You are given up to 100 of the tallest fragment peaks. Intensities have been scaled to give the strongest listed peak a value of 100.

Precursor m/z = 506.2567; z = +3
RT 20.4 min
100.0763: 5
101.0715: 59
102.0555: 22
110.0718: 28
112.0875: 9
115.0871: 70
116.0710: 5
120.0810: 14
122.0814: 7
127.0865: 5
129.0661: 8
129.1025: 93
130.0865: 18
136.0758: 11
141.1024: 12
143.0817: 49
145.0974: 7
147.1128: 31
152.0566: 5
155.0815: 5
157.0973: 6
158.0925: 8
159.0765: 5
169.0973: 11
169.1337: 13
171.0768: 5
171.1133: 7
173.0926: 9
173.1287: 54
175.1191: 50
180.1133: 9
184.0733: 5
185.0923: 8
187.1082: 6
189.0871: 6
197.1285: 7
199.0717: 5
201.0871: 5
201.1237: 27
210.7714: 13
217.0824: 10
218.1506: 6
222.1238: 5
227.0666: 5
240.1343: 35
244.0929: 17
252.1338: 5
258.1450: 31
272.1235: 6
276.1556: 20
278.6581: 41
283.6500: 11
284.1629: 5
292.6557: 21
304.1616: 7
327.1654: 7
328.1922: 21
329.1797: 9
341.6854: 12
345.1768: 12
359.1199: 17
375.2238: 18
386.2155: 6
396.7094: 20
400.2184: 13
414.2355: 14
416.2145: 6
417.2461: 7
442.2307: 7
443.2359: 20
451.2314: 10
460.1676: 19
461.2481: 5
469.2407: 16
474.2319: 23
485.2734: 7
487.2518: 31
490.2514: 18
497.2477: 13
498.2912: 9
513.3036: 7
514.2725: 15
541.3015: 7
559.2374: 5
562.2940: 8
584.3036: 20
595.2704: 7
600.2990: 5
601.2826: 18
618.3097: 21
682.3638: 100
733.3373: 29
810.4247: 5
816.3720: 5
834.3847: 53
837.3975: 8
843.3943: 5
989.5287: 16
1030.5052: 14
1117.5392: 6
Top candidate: AAEKSPVTDQDVEK - firm
PTMs: none; Molecular formula: C63H105N17O26; Share of listed intensity explained: 48%; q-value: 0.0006; Measured neutral mass: 1515.748 Da
Peak labels:
- y1, 147.1128
- y2, 276.1556
- y3, 375.2238
- y4, 490.2514
- y5, 618.3097
- y6, 733.3373
- y7, 834.3847
- y9, 1030.5052
- y10, 1117.5392
- b2, 143.0817
- b3, 272.1235
- b4, 400.2184
- b5, 487.2518
- b6, 584.3036
- b6^2, 292.6557
- y1-18, 129.1025
- y1-17, 130.0865
- y2-18, 258.1450
- y5-18, 600.2990
- y5-17, 601.2826
- y7-18, 816.3720
- b5-18, 469.2407
- b6-18^2, 283.6500
- a2, 115.0871
- internal SPV, 284.1629
- internal EKS-18, 327.1654
- internal AEK, 329.1797
- internal EKS, 345.1768
- internal DQD, 359.1199
- internal AEKS, 416.2145
- internal EKSP, 442.2307
- internal TDQD, 460.1676
- immonium Q, 101.0715
- immonium E, 102.0555

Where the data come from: In terms of species, the sample is from Macrostomum lignano. Conditions of this sample: strain: DV1. The protein sample was treated with trypsin for digestion. Which instrument and fragmentation? Q Exactive and HCD.